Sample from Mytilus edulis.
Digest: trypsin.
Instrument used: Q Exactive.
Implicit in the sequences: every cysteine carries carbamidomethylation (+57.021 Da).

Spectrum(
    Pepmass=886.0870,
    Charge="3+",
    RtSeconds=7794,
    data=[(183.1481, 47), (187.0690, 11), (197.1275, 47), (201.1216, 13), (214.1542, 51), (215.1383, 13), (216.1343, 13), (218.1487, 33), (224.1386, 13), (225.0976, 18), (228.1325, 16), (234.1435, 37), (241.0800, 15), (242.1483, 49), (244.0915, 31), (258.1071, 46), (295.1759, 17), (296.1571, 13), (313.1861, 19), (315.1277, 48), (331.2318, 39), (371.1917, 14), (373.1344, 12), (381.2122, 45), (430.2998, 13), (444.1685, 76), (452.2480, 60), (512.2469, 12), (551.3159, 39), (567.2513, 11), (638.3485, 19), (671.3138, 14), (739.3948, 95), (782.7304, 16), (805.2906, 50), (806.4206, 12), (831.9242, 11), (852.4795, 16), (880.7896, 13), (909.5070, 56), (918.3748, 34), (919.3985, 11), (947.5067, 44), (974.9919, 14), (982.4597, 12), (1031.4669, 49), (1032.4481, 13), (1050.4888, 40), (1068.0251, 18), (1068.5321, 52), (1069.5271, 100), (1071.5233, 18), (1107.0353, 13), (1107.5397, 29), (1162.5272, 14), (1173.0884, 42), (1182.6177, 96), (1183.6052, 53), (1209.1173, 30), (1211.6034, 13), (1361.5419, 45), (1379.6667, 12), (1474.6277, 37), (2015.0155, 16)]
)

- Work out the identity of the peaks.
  {"y2": 234.1435, "y3": 381.2122, "y4": 452.2480, "y5": 551.3159, "y6": 638.3485, "y7": 739.3948, "y8": 852.4795, "y9": 909.5070, "y10": 1069.5271, "y11": 1182.6177, "y19²⁺": 1050.4888, "y20²⁺": 1107.0353, "b2": 187.0690, "b3": 315.1277, "b4": 444.1685, "b12": 1361.5419, "b13": 1474.6277, "y2-H2O": 216.1343, "int IT-H2O": 197.1275, "int IT": 215.1383, "int SH": 225.0976, "int NI": 228.1325, "int DQ": 244.0915, "int QE": 258.1071, "int QEI": 371.1917, "int DQE": 373.1344, "y20²⁺+i": 1107.5397}

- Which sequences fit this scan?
  ADQEIGMYSHDNIICGITSVAFSK - 99%

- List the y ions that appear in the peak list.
  y2, y3, y4, y5, y6, y7, y8, y9, y10, y11, y19 and y20.

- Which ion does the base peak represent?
  m/z 1069.5271, ion y10, the last 10 residues (CGITSVAFSK), charge 1+.

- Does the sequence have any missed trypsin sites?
  None present.

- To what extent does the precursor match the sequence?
  Against the calculated m/z of 886.0842, the error is +3.1 ppm.